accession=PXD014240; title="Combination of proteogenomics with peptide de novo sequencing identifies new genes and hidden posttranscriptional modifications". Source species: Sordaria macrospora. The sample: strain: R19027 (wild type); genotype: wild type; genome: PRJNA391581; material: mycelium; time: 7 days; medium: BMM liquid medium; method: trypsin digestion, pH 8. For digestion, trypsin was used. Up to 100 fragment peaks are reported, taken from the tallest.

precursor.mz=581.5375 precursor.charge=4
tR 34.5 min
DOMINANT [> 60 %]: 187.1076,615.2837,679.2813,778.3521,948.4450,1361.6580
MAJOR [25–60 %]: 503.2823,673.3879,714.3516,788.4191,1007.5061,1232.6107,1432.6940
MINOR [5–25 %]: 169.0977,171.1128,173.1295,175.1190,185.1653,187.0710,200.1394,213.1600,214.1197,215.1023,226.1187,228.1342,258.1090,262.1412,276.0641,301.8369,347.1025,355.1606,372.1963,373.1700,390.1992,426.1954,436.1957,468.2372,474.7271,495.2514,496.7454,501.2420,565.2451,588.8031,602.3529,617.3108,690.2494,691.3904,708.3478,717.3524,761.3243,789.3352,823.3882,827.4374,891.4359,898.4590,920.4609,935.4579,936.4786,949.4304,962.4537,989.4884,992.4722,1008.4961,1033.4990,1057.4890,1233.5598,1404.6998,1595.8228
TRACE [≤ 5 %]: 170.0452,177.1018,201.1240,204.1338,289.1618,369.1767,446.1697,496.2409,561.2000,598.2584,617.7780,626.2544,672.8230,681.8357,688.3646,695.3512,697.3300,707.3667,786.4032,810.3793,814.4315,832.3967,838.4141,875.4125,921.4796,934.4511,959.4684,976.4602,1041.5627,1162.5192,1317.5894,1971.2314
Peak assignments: 175.1190 -> y1+ | 200.1394 -> b2+ | 214.1197 -> internal GGV | 226.1187 -> internal PAG | 258.1090 -> internal AGE | 289.1618 -> y2+ | 355.1606 -> internal PAGE | 372.1963 -> y3-CH4SO+ | 426.1954 -> internal PAGEA | 436.1957 -> y3+ | 495.2514 -> b10-H2O++ | 501.2420 -> y4-CH4SO+ | 565.2451 -> y4+ | 615.2837 -> y5-CH4SO+ | 672.8230 -> b14-NH3++ | 679.2813 -> y5+ | 707.3667 -> b6+ | 708.3478 -> b15-NH3++ | 714.3516 -> y6-CH4SO+ | 761.3243 -> y6-NH3+ | 778.3521 -> y6+ | 827.4374 -> y7-CH4SO+ | 891.4359 -> y7+ | 935.4579 -> b19-H2O++ | 989.4884 -> b10-H2O+ | 1007.5061 -> b10+ | 1232.6107 -> b13+ | 1361.6580 -> b14+ | 1404.6998 -> a15+ | 1432.6940 -> b15+
Peptide: KAPSHWGGVSPAGEALVNEM[Oxidation]NR, probability 0.99
Mods: oxidation on M20; Chemical formula: C99H155N31O32S; Calculated monoisotopic mass: 2322.1175 Da; Error: +1.5 ppm; Intensity explained: 47%; Cleavages seen: 12 of 21; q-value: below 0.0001; Protein match: Dipeptidase (SMACR_06589, A0A8S8ZTT7); Protein's organism: Sordaria macrospora; Order not shown by the fragments: K1-A2, P3-W6, G7-S10, P11-G13
Looks chimeric with: DVC[Carbamidomethyl]DAVLQDK (2+), giving 215.1023 -> b2+ | 262.1412 -> y2+ | 390.1992 -> y3+ | 503.2823 -> y4+ | 561.2000 -> b5+ | 602.3529 -> y5+ | 673.3879 -> y6+ | 788.4191 -> y7+ | 948.4450 -> y8+